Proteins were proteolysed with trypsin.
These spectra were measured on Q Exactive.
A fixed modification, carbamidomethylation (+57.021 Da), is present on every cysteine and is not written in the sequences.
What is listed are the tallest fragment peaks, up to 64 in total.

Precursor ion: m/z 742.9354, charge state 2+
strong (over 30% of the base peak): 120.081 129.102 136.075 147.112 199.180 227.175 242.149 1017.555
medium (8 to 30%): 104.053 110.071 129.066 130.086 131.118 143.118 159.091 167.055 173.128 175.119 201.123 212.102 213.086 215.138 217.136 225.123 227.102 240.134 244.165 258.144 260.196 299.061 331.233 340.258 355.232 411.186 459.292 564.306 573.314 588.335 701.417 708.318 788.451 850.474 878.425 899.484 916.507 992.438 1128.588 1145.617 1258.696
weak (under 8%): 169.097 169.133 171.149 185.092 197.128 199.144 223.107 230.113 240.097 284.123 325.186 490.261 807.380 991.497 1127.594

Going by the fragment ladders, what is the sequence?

For precursor m/z 742.9354 and charge 2+: neutral mass 1483.856 Da.

For the y series, read from the C-terminus and start from water plus a proton (19.018):
y1 147.112: +128.094 = K
y2 260.196: +113.084 = L/I
y3 331.233: +71.037 = A
y4 459.292: +128.059 = Q
y5 588.335: +129.043 = E
y6 701.417: +113.082 = L/I
y7 788.451: +87.034 = S
y8 916.507: +128.056 = Q
y9 1017.555: +101.048 = T
y10 1145.617: +128.062 = Q
y11 1258.696: +113.079 = L/I
From the last y ion to the whole peptide (MH+): 226.17 = maybe L/I + L/I

Stepping through the b ions from the N-terminus, beginning from a proton (1.007):
b2 227.175: +226.168 = maybe L/I + L/I
b3 340.258: +113.083 = L/I

That gives [226.168 Da]LQTQSLEQALK; these steps do not settle the rest. L is written for L/I.

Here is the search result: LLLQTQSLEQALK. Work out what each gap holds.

226.168 Da is LL, whose residues add up to 226.168.
Calculated mass 1483.861 Da; observed 1483.856 Da.

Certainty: 99%
Ions assigned:
mz,ion
227.175,b2
199.180,a2
1017.555,y9
147.112,y1
129.102,y1-H2O
242.149,internal LQ
788.451,y7
1145.617,y10
916.507,y8
573.314,y10++
130.086,y1-NH3
564.306,y10-H2O++
1128.588,y10-NH3
1258.696,y11
588.335,y5
331.233,y3
701.417,y6
260.196,y2
899.484,y8-NH3
340.258,b3
459.292,y4
201.123,internal SL
173.128,internal SL-CO
212.102,internal QT-H2O
355.232,internal LLQ
230.113,internal QT
1127.594,y10-H2O